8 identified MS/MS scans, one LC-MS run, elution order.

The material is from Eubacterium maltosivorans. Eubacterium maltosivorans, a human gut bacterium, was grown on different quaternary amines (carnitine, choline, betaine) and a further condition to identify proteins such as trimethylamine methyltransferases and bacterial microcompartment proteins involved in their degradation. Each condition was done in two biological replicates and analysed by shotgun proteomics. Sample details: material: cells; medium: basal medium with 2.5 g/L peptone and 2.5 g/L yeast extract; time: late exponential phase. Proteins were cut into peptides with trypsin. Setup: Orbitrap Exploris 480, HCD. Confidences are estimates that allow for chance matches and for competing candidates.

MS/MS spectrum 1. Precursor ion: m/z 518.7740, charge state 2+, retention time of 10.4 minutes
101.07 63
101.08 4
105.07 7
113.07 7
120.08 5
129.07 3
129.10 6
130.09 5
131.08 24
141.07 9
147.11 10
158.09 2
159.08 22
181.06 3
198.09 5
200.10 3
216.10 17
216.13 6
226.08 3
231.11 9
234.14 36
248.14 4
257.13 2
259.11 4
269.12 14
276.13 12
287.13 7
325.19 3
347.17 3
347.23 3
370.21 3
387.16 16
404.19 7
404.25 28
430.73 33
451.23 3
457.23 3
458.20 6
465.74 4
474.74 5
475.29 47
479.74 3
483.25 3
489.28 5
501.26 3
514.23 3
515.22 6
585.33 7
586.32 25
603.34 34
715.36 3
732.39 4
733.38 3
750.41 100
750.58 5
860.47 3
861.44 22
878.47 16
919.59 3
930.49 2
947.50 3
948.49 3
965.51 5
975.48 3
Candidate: ASQFQAGISK, confident
Monoisotopic mass: 1035.5349 Da | Residues whose order the peaks leave open: none
Assignments:
147.11 y_1
234.14 y_2
347.23 y_3
404.25 y_4
475.29 y_5
603.34 y_6
750.41 y_7
878.47 y_8
965.51 y_9
483.25 y_9++
159.08 b_2
287.13 b_3
129.10 y_1-H2O
130.09 y_1-NH3
216.13 y_2-H2O
585.33 y_6-H2O
586.32 y_6-NH3
733.38 y_7-NH3
860.47 y_8-H2O
861.44 y_8-NH3
430.73 y_8-H2O++
947.50 y_9-H2O
948.49 y_9-NH3
474.74 y_9-NH3++
141.07 b_2-H2O
269.12 b_3-H2O
131.08 a_2
129.07 internal AG
198.09 internal SQ-H2O
200.10 internal QA
216.10 internal SQ
248.14 internal QF-CO
257.13 internal QAG
276.13 internal QF
347.17 internal FQA
370.21 internal QAGI
404.19 internal QFQ
101.07 immonium Q
120.08 immonium F

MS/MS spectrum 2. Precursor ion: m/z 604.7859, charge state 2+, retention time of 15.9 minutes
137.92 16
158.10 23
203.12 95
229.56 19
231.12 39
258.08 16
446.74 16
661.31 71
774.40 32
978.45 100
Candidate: MVCTLGPASDSK, probable
Monoisotopic mass: 1207.5577 Da | Residues whose order the peaks leave open: M1-V2, C3-T4, G6-K12
Assignments:
661.31 y_7
774.40 y_8
978.45 y_10
231.12 b_2
203.12 a_2

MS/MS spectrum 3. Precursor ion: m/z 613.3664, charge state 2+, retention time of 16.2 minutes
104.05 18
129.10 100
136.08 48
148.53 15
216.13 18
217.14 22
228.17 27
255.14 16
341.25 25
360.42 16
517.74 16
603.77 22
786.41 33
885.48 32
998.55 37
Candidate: VKIVLDGTPQR, probable
Monoisotopic mass: 1224.7190 Da | Residues whose order the peaks leave open: V1-K2, L5-R11
Assignments:
786.41 y_7
885.48 y_8
998.55 y_9
228.17 b_2
341.25 b_3

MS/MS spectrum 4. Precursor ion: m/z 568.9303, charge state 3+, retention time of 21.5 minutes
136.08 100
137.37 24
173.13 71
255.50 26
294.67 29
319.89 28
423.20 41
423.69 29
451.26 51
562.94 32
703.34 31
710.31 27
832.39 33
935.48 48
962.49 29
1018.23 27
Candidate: YFRNEYEDHIYR, probable
Monoisotopic mass: 1703.7692 Da | Residues whose order the peaks leave open: Y1-E5, I10-R12
Assignments:
451.26 y_3
294.67 y_4++
703.34 y_5
832.39 y_6
710.31 b_5
562.94 precursor-H2O+++
136.08 immonium Y

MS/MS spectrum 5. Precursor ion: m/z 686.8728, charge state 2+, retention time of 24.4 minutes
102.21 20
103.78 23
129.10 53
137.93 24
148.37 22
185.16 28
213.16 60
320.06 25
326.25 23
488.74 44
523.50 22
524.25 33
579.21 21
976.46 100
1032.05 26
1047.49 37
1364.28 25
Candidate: VLIAPEGAHFYR, probable
Monoisotopic mass: 1371.7299 Da | Residues whose order the peaks leave open: V1-L2, P5-R12
Assignments:
976.46 y_8
488.74 y_8++
1047.49 y_9
524.25 y_9++
213.16 b_2
326.25 b_3
185.16 a_2

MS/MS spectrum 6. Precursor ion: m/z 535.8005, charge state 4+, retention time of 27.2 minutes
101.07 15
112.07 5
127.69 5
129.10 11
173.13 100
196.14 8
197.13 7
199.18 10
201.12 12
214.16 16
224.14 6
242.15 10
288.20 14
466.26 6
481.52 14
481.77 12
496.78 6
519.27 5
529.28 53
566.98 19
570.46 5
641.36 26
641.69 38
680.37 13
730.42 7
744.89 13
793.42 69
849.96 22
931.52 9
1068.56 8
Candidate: SLQILPEKYHGLKDTELR, probable
Monoisotopic mass: 2139.1688 Da | Residues whose order the peaks leave open: S1-L2, Q3-I4, K8-Y9, G11-E16, L17-R18
Assignments:
288.20 y_2
931.52 y_8
466.26 y_8++
1068.56 y_9
680.37 y_11++
744.89 y_12++
793.42 y_13++
529.28 y_13+++
849.96 y_14++
566.98 y_14+++
201.12 b_2
173.13 a_2
214.16 internal LQ-CO
242.15 internal LQ
101.07 immonium Q

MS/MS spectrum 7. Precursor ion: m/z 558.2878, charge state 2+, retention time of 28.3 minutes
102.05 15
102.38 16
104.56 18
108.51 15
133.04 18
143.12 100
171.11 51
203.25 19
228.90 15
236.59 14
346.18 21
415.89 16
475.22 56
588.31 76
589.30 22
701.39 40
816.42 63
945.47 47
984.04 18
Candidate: GLEDLLENGR, confident
Monoisotopic mass: 1114.5619 Da | Residues whose order the peaks leave open: G1-L2, N8-R10
Assignments:
346.18 y_3
475.22 y_4
588.31 y_5
701.39 y_6
816.42 y_7
945.47 y_8
171.11 b_2
143.12 a_2
102.05 immonium E

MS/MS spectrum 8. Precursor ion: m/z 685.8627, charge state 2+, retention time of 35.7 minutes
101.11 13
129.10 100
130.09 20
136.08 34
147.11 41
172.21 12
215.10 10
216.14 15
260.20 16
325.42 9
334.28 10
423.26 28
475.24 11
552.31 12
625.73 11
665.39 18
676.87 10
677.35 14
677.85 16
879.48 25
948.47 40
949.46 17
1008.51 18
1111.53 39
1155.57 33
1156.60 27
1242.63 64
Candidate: KSFEDVLEYLK, confident
Monoisotopic mass: 1369.7129 Da | Residues whose order the peaks leave open: F3-E4, D5-V6
Assignments:
147.11 y_1
260.20 y_2
423.26 y_3
552.31 y_4
665.39 y_5
879.48 y_7
1242.63 y_10
216.14 b_2
948.47 b_8
1111.53 b_9
129.10 y_1-H2O
130.09 y_1-NH3
101.11 a_1
676.87 precursor-H2O++
677.35 precursor-NH3++
215.10 internal DV
136.08 immonium Y
677.85 precursor-NH3++ isotope